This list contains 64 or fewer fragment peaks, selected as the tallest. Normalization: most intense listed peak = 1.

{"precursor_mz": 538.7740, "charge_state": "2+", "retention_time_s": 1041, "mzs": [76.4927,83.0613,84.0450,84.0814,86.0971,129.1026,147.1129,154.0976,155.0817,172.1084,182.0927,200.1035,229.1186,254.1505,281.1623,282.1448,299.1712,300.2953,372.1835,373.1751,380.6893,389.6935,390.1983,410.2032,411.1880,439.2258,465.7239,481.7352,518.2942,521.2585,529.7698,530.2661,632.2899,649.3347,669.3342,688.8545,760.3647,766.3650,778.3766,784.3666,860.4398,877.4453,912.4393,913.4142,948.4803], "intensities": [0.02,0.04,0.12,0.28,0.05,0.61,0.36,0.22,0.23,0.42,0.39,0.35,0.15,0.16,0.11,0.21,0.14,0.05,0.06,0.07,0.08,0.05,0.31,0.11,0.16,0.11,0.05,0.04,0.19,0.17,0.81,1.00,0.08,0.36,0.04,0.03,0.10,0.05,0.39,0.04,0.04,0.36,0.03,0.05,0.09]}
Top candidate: QAVEMKNEK
Estimated probability: 0.99
Lower-ranked matches: none found
PTMs: none
Calculated mass: 1075.5332 Da
Error: +0.2 ppm
Matched intensity: 86%
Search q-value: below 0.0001
Taxon: Mus musculus
Residues the ladder does not order: N7-E8
Assigned peaks:
- 147.1129: y1
- 390.1983: y3
- 518.2942: y4
- 649.3347: y5
- 778.3766: y6
- 389.6935: y6++
- 877.4453: y7
- 439.2258: y7++
- 948.4803: y8
- 200.1035: b2
- 299.1712: b3
- 465.7239: b8++
- 129.1026: y1-H2O
- 373.1751: y3-NH3
- 760.3647: y6-H2O
- 380.6893: y6-H2O++
- 182.0927: b2-H2O
- 281.1623: b3-H2O
- 282.1448: b3-NH3
- 410.2032: b4-H2O
- 411.1880: b4-NH3
- 669.3342: b6-H2O
- 784.3666: b7-NH3
- 913.4142: b8-NH3
- 172.1084: a2
- 529.7698: precursor-H2O++
- 530.2661: precursor-NH3++
- 229.1186: internal VE
- 84.0450: Imm-E-H2O
- 84.0814: Imm-K-NH3

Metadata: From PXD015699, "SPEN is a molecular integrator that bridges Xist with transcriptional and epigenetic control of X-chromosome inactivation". Sampled organism(s): Mus musculus. Sample conditions: material: nuclear extract; extract: GFP-trap immunoprecipitate. Digested with trypsin. Setup: Q Exactive HF-X, HCD.